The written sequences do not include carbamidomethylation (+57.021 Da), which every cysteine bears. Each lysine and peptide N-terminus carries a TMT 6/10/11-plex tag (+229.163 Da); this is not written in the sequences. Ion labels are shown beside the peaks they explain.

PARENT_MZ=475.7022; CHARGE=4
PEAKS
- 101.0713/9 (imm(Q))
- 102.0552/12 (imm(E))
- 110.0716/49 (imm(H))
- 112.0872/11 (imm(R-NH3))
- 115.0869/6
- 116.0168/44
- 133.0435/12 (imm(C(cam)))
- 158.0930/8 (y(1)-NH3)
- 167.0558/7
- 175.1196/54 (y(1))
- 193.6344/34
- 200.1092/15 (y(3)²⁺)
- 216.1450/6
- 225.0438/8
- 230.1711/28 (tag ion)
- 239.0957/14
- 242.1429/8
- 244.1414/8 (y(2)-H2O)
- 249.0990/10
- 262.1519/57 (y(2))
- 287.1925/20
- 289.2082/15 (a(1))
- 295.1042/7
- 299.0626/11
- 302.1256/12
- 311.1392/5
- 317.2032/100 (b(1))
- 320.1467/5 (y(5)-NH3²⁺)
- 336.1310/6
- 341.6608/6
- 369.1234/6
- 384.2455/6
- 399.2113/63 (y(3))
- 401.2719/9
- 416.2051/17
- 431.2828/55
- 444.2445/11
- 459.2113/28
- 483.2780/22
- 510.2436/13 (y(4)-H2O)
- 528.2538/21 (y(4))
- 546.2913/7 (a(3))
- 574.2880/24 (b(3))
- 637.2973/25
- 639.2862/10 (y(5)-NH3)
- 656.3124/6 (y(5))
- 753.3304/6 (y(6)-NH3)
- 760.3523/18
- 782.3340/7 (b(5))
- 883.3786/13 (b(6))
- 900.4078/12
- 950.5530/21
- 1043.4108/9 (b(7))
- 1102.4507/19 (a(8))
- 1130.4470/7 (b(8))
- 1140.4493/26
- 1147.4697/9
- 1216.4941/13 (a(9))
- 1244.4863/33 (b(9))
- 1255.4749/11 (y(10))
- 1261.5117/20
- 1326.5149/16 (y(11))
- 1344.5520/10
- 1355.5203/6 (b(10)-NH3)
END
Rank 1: SPCADTCSNQEHSR, carrying a sodium ion in place of a proton (+21.982 Da) at an undetermined site
Conf.: very likely, 90%
Source protein: Mucin-5AC (MUC5AC, P98088)
Residues: 349-362

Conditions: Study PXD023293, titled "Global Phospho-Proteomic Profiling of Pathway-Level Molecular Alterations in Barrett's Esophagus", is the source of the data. Biological source: Homo sapiens. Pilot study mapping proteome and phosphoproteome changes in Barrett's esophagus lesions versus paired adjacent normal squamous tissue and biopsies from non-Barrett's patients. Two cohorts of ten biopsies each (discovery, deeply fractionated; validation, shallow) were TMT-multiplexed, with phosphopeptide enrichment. The sample: material: esophageal biopsy; multiplexed: Barrett's esophagus, paired adjacent normal and non-Barrett's control biopsies. Protease for the digest: trypsin. The data come from Q Exactive HF-X. Fragment peaks have been charge-reduced to 1+ wherever their charge could be determined.